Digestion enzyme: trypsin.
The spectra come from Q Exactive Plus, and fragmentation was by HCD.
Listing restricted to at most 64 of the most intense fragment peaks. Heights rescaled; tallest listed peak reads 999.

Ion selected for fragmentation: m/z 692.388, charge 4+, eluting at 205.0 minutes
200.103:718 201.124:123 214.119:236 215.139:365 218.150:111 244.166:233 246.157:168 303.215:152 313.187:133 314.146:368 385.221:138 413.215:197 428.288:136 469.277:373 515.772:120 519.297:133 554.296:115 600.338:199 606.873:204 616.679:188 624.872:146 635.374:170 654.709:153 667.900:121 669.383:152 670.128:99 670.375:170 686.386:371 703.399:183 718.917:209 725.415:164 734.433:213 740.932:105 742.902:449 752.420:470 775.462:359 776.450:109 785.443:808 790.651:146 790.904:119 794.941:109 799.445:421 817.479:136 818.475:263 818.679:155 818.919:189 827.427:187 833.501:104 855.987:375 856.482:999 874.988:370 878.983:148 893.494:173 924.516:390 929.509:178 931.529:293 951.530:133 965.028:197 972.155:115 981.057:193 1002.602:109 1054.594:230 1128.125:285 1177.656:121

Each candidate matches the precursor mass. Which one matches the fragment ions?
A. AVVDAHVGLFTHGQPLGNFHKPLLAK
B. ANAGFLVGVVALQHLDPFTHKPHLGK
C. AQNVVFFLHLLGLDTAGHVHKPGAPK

The peptide is AQNVVFFLHLLGLDTAGHVHKPGAPK (C). Count the b and y ions that match: 3 for A, 2 for B and 22 for C.

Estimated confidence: 0.99
Interpreted peaks:
200.103  b2
214.119  NV internal
244.166  y2
313.187  NVV internal
314.146  b3
385.221  a4
413.215  b4
469.277  y5
600.338  y12++
616.679  y18+++
670.375  b12++
703.399  y20+++
734.433  y7
742.902  y15++
752.420  y21+++
785.443  y22+++
799.445  y16++
833.501  y8
855.987  y17++
856.482  y24+++
924.516  y18++
981.057  y19++
1054.594  y20++
1128.125  y21++
1177.656  y22++